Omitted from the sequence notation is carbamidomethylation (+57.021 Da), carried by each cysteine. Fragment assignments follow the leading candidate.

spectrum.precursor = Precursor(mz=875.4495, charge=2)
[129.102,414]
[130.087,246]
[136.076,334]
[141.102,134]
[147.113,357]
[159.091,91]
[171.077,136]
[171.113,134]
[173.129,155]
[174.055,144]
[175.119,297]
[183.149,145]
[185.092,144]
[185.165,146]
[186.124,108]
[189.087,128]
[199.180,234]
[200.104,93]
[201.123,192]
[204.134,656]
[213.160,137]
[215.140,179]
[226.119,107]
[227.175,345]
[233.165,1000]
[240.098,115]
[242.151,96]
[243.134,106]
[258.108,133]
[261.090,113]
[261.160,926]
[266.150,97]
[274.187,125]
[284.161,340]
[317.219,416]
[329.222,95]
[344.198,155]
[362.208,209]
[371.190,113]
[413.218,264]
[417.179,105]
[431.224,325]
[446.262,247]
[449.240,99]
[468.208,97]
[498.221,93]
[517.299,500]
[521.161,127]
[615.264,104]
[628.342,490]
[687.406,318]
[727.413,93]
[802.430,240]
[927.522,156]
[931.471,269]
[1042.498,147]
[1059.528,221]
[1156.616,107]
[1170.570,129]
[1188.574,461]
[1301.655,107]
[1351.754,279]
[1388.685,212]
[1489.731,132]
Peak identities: {"147.113": "y1", "204.134": "y2", "317.219": "y3", "446.262": "y4", "517.299": "y5", "687.406": "y7", "802.430": "y8", "931.471": "y9", "1059.528": "y10", "1188.574": "y11", "1301.655": "y12", "1388.685": "y13", "1489.731": "y14", "261.160": "b2", "362.208": "b3", "449.240": "b4", "129.102": "y1-H2O", "130.087": "y1-NH3", "186.124": "y2-H2O", "1042.498": "y10-NH3", "1170.570": "y11-H2O", "344.198": "b3-H2O", "431.224": "b4-H2O", "233.165": "a2", "171.077": "internal TS-H2O", "171.113": "internal GI", "173.129": "internal SI-CO", "189.087": "internal TS", "201.123": "internal SI", "215.140": "internal LT", "240.098": "internal EQ-H2O", "242.151": "internal GIA", "243.134": "internal IE", "258.108": "internal EQ", "371.190": "internal IEQ"}
Assignment: FLTSIEQEDGIAEIGK (confident, 99%)
Modified residues: none; Chemical formula: C77H124N18O28; Precursor error: +0.7 ppm; Observed mass: 1748.884 Da

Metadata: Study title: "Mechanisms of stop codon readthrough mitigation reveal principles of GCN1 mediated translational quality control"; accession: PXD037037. The study's record names Caenorhabditis elegans and Homo sapiens. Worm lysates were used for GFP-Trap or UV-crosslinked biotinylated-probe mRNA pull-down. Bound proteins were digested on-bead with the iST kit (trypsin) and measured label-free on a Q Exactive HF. The peptides come from proteins digested with trypsin. Mass spectrometer: Q Exactive HF. Fragmentation method: HCD.